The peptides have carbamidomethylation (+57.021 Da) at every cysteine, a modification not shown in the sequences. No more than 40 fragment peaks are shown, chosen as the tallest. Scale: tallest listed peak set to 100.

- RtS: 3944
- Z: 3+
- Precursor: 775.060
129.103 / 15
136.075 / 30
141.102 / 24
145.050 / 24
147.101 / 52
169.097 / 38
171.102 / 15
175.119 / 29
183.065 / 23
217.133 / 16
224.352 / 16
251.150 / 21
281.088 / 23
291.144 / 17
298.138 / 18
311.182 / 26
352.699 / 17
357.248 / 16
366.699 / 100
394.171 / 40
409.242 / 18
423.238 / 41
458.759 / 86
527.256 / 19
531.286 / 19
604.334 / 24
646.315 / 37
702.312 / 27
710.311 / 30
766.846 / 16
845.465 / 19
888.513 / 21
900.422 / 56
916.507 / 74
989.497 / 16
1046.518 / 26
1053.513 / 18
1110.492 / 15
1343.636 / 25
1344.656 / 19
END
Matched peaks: y1 (175.119) | y6 (710.311) | y9 (1053.513) | y9^2 (527.256) | b5 (604.334) | b6^2 (366.699) | b7 (845.465) | b7^2 (423.238) | b8 (916.507) | b8^2 (458.759) | y5-CH4SO (531.286) | y6-CH4SO (646.315) | a8 (888.513) | PAE internal (298.138)
First choice: VRPNHQLAPAEGPFVDATTM[+15.9949]R, probability 0.90
Modifications: oxidation on M20
Molecular formula: C100H159N31O31S
Monoisotopic mass: 2322.1539 Da
Intensity explained: 46%
Backbone bonds with an ion: 7 of 20
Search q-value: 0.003
Source protein: Uncharacterized protein (CHLRE_06g278194v5, A8J907)
Species: Chlamydomonas reinhardtii
Stretches of unproven order: V1-H5, P9-G12, P13-V15, D16-M20

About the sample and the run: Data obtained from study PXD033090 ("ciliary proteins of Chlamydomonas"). Taxon: Chlamydomonas reinhardtii. Conditions of this sample: strain: 21gr (CC-1690, mt+); genotype: wild type; material: cilia. The protease here was trypsin. Fragmentation: HCD; instrument: Q Exactive HF.